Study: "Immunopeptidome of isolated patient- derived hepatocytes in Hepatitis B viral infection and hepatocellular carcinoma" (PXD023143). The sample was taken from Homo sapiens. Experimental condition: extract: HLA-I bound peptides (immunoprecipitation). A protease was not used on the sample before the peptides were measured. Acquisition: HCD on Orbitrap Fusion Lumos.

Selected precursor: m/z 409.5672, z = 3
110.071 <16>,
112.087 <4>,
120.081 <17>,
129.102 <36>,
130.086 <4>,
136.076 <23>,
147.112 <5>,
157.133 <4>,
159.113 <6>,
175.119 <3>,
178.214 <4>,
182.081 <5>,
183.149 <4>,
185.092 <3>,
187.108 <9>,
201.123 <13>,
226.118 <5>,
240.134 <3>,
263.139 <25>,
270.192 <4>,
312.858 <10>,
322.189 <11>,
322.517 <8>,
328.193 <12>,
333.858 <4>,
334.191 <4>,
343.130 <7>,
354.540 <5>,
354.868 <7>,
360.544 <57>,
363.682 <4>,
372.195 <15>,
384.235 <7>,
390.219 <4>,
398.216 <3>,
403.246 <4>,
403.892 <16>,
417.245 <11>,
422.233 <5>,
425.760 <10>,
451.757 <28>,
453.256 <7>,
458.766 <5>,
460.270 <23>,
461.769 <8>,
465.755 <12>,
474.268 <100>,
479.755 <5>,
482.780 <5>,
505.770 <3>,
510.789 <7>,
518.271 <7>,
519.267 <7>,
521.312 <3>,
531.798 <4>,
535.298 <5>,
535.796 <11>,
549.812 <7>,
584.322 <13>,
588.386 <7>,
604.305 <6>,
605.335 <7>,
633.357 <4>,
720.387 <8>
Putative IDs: {"RLNPRRGNPF": "high"}
PTMs: none; Theoretical neutral mass: 1225.6792 Da; Error: +0.4 ppm; Matched intensity: 31%; Bonds covered: 5 of 9; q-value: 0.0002; Source protein: Asialoglycoprotein receptor 2 (ASGR2, P07307); Organism: Homo sapiens; Residues the ladder does not order: P4-G7, P9-F10
Ions assigned:
| m/z | ion |
|---|---|
| 263.14 | y(2) |
| 422.23 | y(7)(2+) |
| 535.80 | y(9)(2+) |
| 270.19 | b(2) |
| 384.24 | b(3) |
| 425.76 | b(7)(2+) |
| 482.78 | b(8)(2+) |
| 417.25 | b(7)-17(2+) |
| 474.27 | b(8)-17(2+) |
| 403.89 | precursor-17(3+) |
| 112.09 | imm R-17 |
| 120.08 | imm F |